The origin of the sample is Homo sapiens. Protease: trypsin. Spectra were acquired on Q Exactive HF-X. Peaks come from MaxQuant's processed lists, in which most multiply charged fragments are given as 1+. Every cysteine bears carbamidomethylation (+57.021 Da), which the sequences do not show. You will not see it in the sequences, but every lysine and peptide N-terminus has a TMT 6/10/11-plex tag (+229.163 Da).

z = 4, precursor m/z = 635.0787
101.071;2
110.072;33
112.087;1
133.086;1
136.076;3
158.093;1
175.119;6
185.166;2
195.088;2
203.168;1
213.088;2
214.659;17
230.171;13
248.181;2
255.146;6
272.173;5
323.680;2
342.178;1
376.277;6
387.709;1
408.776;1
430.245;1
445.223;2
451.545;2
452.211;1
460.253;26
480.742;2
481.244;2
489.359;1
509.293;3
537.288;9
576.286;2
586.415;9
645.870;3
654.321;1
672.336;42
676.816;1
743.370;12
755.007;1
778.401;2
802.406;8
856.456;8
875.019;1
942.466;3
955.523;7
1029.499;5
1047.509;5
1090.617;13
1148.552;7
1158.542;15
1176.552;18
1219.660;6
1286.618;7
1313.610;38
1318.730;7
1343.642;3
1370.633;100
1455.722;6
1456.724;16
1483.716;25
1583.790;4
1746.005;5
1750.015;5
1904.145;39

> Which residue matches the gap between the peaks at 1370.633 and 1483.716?
The gap is 113.083, which matches leucine or isoleucine (L/I), residue mass 113.084.

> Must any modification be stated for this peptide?
No reportable modification.

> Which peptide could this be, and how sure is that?
SGYHQSASEHGLVVIAPDTSPR, probability 99%

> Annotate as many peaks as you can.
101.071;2 imm(Q)
110.072;33 imm(H)
112.087;1 imm(R-NH3)
133.086;1 unassigned
136.076;3 imm(Y)
158.093;1 y1-NH3+
175.119;6 y1+
185.166;2 unassigned
195.088;2 HG internal
203.168;1 unassigned
213.088;2 PD internal
214.659;17 unassigned
230.171;13 intact tag
248.181;2 unassigned
255.146;6 y2-NH3+
272.173;5 y2+
323.680;2 unassigned
342.178;1 y3-NH3+
376.277;6 unassigned
387.709;1 unassigned
408.776;1 unassigned
430.245;1 unassigned
445.223;2 b6++
451.545;2 unassigned
452.211;1 unassigned
460.253;26 y4+
480.742;2 b7++
481.244;2 unassigned
489.359;1 unassigned
509.293;3 a3+
537.288;9 b3+
576.286;2 unassigned
586.415;9 unassigned
645.870;3 unassigned
654.321;1 y6-H2O+
672.336;42 y6+
676.816;1 b11-H2O++
743.370;12 y7+
755.007;1 unassigned
778.401;2 unassigned
802.406;8 b5+
856.456;8 y8+
875.019;1 unassigned
942.466;3 b7-H2O+
955.523;7 y9+
1029.499;5 b8-H2O+
1047.509;5 b8+
1090.617;13 unassigned
1148.552;7 a9+
1158.542;15 b9-H2O+
1176.552;18 b9+
1219.660;6 unassigned
1286.618;7 unassigned
1313.610;38 b10+
1318.730;7 unassigned
1343.642;3 unassigned
1370.633;100 b11+
1455.722;6 a12+
1456.724;16 unassigned
1483.716;25 b12+
1583.790;4 unassigned
1746.005;5 unassigned
1750.015;5 unassigned
1904.145;39 unassigned

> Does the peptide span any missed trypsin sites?
The peptide contains none.